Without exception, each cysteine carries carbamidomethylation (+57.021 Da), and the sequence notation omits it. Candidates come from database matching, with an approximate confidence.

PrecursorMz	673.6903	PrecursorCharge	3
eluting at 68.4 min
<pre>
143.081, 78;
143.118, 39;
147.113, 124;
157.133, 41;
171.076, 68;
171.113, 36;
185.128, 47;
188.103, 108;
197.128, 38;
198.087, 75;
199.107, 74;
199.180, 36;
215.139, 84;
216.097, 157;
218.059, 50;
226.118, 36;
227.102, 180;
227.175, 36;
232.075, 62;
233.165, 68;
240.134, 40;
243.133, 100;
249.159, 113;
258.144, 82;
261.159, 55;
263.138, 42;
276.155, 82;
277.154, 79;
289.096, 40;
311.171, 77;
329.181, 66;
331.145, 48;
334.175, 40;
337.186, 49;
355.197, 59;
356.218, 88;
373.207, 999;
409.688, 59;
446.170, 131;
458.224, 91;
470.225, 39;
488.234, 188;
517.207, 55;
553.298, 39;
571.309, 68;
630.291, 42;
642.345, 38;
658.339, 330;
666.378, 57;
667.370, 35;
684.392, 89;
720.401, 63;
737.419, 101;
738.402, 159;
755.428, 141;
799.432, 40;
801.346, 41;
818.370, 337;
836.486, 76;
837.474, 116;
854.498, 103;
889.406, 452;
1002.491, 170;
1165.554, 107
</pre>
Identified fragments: y(1) 147.11 | y(2) 276.16 | y(3) 373.21 | y(4) 488.23 | y(6) 658.34 | y(7) 818.37 | y(7)²⁺ 409.69 | y(8) 889.41 | y(9) 1002.49 | y(10) 1165.55 | b(2) 216.10 | b(3) 329.18 | b(4) 458.22 | b(8) 854.50 | y(2)-H2O 258.14 | y(3)-H2O 355.20 | y(4)-H2O 470.23 | y(7)-NH3 801.35 | b(2)-H2O 198.09 | b(3)-H2O 311.17 | b(8)-H2O 836.49 | b(8)-NH3 837.47 | a(2) 188.10 | int GL-CO 143.12 | int LA-CO 157.13 | int GL 171.11 | int LA 185.13 | int TL-H2O 197.13 | int PE-CO 199.11 | int TL 215.14 | int CG 218.06 | int PE 227.10 | int AC 232.08 | int LE 243.13 | int IY-CO 249.16 | int IY 277.15 | int ACG 289.10 | int CGL 331.15 | int CGLD 446.17
Peptide matches:
  NTLEVLAIYLACGLDPEK: 95%
Modifications: only the fixed ones | Chemical formula: C90H147N21O29S | Error: +4.8 ppm | Neutral mass: 2018.049 Da | Order taken from the database: N1-T2, V5-I8, G13-L14

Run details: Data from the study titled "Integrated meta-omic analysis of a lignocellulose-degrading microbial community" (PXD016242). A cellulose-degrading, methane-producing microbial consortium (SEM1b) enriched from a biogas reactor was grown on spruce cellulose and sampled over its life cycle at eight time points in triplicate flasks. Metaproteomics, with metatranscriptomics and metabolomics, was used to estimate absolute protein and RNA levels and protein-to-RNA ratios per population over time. The sample: organism: SEM1b microbial consortium (Ruminiclostridium thermocellum, Coprothermobacter proteolyticus, Methanothermobacter thermautotrophicus and others); material: cells from culture; medium: spruce cellulose medium; time: 13 h. The digesting enzyme was trypsin. The peptide ions were fragmented by HCD; the mass spectrometer was Q Exactive.